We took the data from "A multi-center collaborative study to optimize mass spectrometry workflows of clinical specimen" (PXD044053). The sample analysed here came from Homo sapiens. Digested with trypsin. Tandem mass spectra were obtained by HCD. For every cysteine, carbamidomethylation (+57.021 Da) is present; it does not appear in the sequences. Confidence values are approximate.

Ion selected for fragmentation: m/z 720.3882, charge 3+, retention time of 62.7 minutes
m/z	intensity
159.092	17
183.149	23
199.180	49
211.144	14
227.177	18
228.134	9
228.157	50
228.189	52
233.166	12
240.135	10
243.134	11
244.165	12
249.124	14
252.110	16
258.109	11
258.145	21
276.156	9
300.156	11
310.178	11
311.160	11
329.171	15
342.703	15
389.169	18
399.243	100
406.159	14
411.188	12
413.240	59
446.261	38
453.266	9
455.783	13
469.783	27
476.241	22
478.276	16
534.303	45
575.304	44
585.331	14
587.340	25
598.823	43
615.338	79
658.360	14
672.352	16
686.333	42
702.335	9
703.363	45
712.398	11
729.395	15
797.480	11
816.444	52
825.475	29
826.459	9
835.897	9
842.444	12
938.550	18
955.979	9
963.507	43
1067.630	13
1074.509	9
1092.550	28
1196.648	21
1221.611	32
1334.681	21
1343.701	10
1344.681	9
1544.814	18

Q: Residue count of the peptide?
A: Residue count: 18.

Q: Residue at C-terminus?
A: Lysine (K).

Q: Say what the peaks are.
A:
| m/z | ion |
|---|---|
| 276.156 | y(2) +EK |
| 446.261 | y(4) +GL |
| 575.304 | y(5) +E |
| 703.363 | y(6) +Q |
| 816.444 | y(7) +L |
| 963.507 | y(8) +F |
| 1092.550 | y(9) +E |
| 1221.611 | y(10) +E |
| 1334.681 | y(11) +L |
| 1544.814 | y(13) +PL |
| 227.177 | b(2) +LL |
| 478.276 | b(4) +NH |
| 615.338 | b(5) +H |
| 712.398 | b(6) +P |
| 825.475 | b(7) +L |
| 413.240 | b(7)(2+) |
| 938.550 | b(8) +L |
| 469.783 | b(8)(2+) |
| 534.303 | b(9)(2+) +E |
| 1196.648 | b(10) +E |
| 598.823 | b(10)(2+) |
| 1343.701 | b(11) +F |
| 672.352 | b(11)(2+) |
| 258.145 | y(2)-18 |
| 686.333 | y(6)-17 |
| 199.180 | a(2) |
| 587.340 | a(5) |
| 797.480 | a(7) |
| 183.149 | int(PL-28) |
| 211.144 | int(PL) |
| 228.134 | int(LN) |
| 243.134 | int(LE) |
| 252.110 | int(NH) |
| 258.109 | int(QE) |
| 300.156 | int(EGL) |
| 389.169 | int(NHH) |
| 406.159 | int(EEF) |

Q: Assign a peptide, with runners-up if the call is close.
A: LLNHHPLLEEFLQEGLEK [0.99]

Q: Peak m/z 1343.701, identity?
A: The signal at m/z 1343.701 corresponds to b(11), namely the first 11 residues (LLNHHPLLEEF), charge 1+.

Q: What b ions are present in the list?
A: b2, b4, b5, b6, b7, b8, b9, b10 and b11.